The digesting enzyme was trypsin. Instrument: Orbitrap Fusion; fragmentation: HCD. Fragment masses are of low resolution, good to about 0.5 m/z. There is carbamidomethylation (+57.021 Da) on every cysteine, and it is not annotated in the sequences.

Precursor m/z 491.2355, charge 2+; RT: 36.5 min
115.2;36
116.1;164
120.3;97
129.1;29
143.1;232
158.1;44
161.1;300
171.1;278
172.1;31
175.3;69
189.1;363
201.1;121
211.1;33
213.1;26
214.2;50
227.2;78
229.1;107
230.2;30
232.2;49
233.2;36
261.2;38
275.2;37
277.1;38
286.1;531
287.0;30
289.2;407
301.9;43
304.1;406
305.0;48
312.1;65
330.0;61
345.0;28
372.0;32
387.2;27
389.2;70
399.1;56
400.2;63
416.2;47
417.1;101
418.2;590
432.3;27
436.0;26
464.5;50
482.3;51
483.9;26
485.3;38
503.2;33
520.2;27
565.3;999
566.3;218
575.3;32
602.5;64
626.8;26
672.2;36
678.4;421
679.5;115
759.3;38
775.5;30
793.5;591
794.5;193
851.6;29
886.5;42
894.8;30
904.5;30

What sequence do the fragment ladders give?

The 2+ precursor ion, m/z 491.2355, has neutral mass 980.456 Da.

y-ion series, C-terminus onward, starting at 19.018 (water plus a proton):
y1 175.3: +156.3 = R
y2 232.2: +56.9 = G
y3 289.2: +57.0 = G
y4 418.2: +129.0 = E
y5 565.3: +147.1 = F
y6 678.4: +113.1 = L/I
y7 793.5: +115.1 = D
What is left from the last y ion to MH+: 188.0 = a gap consistent with G + M, or S + T

The b ions, taken from the N-terminus, build up from a proton (1.007):
b2 189.1: +188.1 = a gap consistent with G + M, or S + T
b3 304.1: +115.0 = D
b4 417.1: +113.0 = L/I

Partial sequence: [188.1 Da]DLFEGGR. Leu and Ile weigh the same, so both are written L.

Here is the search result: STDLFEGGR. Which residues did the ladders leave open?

Gap 188.1 -> ST (188.080)
Whole peptide: calculated 980.456 Da, measured 980.456.

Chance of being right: 0.99
Peak annotations:
immonium F 120.3
y1-NH3 158.1
a2 161.1
b2-H2O 171.1
y1 175.3
b2 189.1
y2-H2O 214.2
y2 232.2
b3-H2O 286.1
y3 289.2
b3 304.1
b4-H2O 399.1
b4 417.1
y4 418.2
y5 565.3
y5 iso1 566.3
y6 678.4
y6 iso1 679.5
y7-H2O 775.5
y7 793.5
y7 iso1 794.5